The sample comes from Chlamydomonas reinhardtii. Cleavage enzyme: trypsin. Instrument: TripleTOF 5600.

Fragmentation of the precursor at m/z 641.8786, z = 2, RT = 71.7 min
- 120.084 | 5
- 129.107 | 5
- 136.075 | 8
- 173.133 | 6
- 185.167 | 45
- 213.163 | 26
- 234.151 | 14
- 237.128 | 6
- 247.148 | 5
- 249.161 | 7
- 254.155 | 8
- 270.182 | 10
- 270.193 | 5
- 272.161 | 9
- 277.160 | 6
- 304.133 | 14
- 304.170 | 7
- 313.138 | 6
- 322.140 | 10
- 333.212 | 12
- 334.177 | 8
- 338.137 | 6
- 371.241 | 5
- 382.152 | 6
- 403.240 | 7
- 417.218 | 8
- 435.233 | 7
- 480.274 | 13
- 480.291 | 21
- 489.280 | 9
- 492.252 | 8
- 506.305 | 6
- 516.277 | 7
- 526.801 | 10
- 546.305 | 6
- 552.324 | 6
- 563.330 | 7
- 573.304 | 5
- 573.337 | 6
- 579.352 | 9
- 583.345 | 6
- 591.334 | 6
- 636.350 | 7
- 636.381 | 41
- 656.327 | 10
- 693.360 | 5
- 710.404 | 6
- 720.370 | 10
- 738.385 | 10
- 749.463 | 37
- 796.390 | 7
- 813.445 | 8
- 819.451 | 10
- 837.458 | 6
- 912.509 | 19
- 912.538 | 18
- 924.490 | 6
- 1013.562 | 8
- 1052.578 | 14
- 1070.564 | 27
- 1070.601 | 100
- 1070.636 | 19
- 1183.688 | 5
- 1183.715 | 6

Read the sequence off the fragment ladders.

The uncharged mass of the precursor at m/z 641.8786 (2+) is 1281.743 Da.

Take water plus a proton (19.018) as the start and read the y series from the C-terminus:
y? 333.212: +314.194 = a gap, perhaps K + W
y? 480.274: +147.062 = F
y? 579.352: +99.078 = V
y? 636.381: +57.029 = G
y? 749.463: +113.082 = L/I
y? 912.509: +163.046 = Y
y? 1013.562: +101.053 = T
y? 1070.601: +57.039 = G
y? 1183.688: +113.087 = L/I
From the final y ion to the whole peptide (MH+): 99.06 = V

b series, N-terminal end first, starting from the mass of a proton (1.007):
b2 213.163: +212.156 = a gap, perhaps L/I + V
b3 270.182: +57.019 = G

These singly charged ions give only part of the sequence: VLGTYLGVF{314.194}. Read L as L or I.

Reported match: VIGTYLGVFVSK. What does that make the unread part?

- VSK: calculated 314.195, observed 314.194
Its calculated mass is 1281.733 Da, and the precursor gives 1281.743.

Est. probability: 0.99
Interpreted peaks: 136.075 (immonium Y), 185.167 (a2), 213.163 (b2), 270.182 (b3), 272.161 (IGT internal), 304.133 (GTY-18 internal), 322.140 (GTY internal), 333.212 (y3), 334.177 (YLG internal), 480.274 (y4), 516.277 (b5-18), 526.801 (y10-18^2), 579.352 (y5), 583.345 (y11-18^2), 636.381 (y6), 749.463 (y7), 912.509 (y8), 1013.562 (y9), 1052.578 (y10-18), 1070.601 (y10), 1183.688 (y11)